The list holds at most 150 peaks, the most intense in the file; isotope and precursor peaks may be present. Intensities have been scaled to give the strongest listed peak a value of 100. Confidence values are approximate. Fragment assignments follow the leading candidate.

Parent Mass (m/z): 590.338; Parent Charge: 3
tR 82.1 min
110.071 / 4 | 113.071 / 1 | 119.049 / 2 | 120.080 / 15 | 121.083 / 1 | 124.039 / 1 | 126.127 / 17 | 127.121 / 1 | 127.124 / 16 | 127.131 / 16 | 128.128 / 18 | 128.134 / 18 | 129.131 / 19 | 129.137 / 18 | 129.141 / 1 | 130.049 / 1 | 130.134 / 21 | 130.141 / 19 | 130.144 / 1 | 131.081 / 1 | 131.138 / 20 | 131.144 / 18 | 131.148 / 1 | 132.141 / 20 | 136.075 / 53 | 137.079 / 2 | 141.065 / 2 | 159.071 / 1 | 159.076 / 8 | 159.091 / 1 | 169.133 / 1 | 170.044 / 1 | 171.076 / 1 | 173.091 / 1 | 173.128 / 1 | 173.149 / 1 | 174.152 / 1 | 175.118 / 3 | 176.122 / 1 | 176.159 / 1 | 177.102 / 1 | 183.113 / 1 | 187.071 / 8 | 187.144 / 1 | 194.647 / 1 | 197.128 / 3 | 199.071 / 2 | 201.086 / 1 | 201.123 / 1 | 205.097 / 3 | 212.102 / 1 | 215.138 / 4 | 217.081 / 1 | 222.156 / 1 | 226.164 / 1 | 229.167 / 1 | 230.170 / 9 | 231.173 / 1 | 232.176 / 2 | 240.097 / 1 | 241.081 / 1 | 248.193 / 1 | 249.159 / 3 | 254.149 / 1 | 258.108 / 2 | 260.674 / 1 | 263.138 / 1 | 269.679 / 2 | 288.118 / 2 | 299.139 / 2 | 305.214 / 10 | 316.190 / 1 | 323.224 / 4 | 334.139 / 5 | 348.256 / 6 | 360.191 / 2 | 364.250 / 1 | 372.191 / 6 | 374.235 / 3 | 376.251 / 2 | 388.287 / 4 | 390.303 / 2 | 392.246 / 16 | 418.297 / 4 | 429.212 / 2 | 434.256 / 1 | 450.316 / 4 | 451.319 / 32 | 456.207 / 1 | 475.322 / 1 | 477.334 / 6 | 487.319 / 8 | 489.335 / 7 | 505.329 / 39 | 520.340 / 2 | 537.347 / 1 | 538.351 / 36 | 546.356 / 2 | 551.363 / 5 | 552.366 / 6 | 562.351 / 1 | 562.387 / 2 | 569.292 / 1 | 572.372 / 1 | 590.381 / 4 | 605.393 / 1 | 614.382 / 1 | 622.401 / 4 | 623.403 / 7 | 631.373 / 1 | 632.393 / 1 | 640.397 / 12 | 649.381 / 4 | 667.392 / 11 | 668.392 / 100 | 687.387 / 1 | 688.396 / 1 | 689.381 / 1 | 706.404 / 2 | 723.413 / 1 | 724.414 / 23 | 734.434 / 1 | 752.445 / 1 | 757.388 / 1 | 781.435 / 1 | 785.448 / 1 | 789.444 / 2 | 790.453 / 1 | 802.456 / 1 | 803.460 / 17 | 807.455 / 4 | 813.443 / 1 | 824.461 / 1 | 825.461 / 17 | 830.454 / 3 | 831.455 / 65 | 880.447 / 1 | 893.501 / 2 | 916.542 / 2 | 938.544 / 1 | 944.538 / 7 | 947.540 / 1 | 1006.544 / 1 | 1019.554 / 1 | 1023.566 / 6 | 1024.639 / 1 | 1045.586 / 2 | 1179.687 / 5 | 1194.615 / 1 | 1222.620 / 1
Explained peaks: 451.32 -> y1 +K[TMTpro]; 226.16 -> y1++; 538.35 -> y2 +S; 269.68 -> y2++; 667.39 -> y3 +E; 724.41 -> y4 +G; 825.46 -> y5 +T; 938.54 -> y6 +I; 689.38 -> y9++ +IYY; 392.25 -> b1 +[TMTpro]-S; 505.33 -> b2 +I; 668.39 -> b3 +Y; 831.46 -> b4 +Y; 944.54 -> b5 +I; 1045.59 -> b6 +T; 520.34 -> y2-H2O; 260.67 -> y2-H2O++; 649.38 -> y3-H2O; 706.40 -> y4-H2O; 807.46 -> y5-H2O; 487.32 -> b2-H2O; 813.44 -> b4-H2O; 364.25 -> a1; 477.33 -> a2; 640.40 -> a3; 803.46 -> a4; 916.54 -> a5; 131.08 -> TG-CO internal; 141.07 -> TG-H2O internal; 159.08 -> TG internal; 187.07 -> GE internal; 187.14 -> IT-CO internal; 197.13 -> IT-H2O internal; 199.07 -> ES-H2O internal; 215.14 -> IT internal; 217.08 -> ES internal; 288.12 -> TGE internal; 136.08 -> imm(Y); 305.21 -> tag ion; 126.13 -> tag reporter; 127.12 -> tag reporter; 127.12 -> tag reporter; 127.13 -> tag reporter; 128.13 -> tag reporter; 128.13 -> tag reporter; 129.13 -> tag reporter; 129.14 -> tag reporter; 129.14 -> tag reporter; 130.13 -> tag reporter; 130.14 -> tag reporter; 130.14 -> tag reporter; 131.14 -> tag reporter; 131.14 -> tag reporter; 131.15 -> tag reporter; 132.14 -> tag reporter; 137.08 -> imm(Y) M+1
Candidates:
* [TMTpro]-SIYYITGESK[TMTpro] (0.99)
PTMs: a TMTpro tag on the N-terminus and a TMTpro tag on K10 | Matched intensity: 80% | Cleavages seen: 9 of 9 | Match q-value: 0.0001 | Protein: Heat shock protein HSP 90-beta (Hsp90ab1, P11499) | Precursor neutral mass: 1767.992 Da | Order not shown by the fragments: none

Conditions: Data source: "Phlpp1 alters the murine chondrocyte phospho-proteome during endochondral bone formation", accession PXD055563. The sample was obtained from Mus musculus. Experimental condition: material: chondrocytes; extract: total protein (unenriched); fraction: 12. The protease used was trypsin. Acquisition instrument: Orbitrap Fusion Lumos.